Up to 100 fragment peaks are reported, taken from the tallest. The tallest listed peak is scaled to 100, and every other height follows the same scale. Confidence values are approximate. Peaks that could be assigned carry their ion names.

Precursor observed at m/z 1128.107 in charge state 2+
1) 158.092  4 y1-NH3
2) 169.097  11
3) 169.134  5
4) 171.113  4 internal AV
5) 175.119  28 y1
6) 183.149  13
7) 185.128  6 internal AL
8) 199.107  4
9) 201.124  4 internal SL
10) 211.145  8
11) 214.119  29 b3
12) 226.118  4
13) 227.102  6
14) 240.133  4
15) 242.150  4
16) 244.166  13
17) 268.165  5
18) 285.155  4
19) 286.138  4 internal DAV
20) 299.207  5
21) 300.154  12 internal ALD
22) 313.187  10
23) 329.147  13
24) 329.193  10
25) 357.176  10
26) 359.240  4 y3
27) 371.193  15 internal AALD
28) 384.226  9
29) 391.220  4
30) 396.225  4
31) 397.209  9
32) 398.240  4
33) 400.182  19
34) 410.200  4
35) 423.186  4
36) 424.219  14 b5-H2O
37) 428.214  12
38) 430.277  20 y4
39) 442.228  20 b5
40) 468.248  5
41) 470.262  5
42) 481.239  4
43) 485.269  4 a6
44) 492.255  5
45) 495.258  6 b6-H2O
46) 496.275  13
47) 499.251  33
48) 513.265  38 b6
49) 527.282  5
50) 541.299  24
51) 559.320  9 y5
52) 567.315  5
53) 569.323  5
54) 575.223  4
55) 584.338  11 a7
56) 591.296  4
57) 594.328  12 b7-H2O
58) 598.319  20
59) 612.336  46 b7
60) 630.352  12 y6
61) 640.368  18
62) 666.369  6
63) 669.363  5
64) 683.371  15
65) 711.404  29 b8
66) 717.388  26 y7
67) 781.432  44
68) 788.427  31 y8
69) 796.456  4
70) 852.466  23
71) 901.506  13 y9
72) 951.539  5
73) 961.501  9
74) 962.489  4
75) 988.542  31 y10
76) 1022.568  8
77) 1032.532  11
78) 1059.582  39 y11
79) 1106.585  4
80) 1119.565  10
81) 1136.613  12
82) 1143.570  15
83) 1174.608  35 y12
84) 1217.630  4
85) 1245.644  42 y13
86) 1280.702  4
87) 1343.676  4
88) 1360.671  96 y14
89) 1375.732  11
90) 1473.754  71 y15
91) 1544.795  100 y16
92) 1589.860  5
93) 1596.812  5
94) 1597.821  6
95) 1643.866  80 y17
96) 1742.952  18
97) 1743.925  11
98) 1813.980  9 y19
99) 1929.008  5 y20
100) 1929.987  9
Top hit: AAALDAVVALDADASLASAEAALR
Confidence in the match: highly likely, 90%
Formula: C96H163N27O35
Monoisotopic mass: 2254.1805 Da
Explained intensity: 60%
Bonds covered: 20 of 23
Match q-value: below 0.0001
Protein's organism: Myxococcus xanthus

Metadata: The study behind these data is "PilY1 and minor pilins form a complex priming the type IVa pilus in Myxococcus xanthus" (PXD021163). The material is from Myxococcus xanthus DK 1622. The digest was prepared with trypsin. Instrument for these spectra: Q Exactive.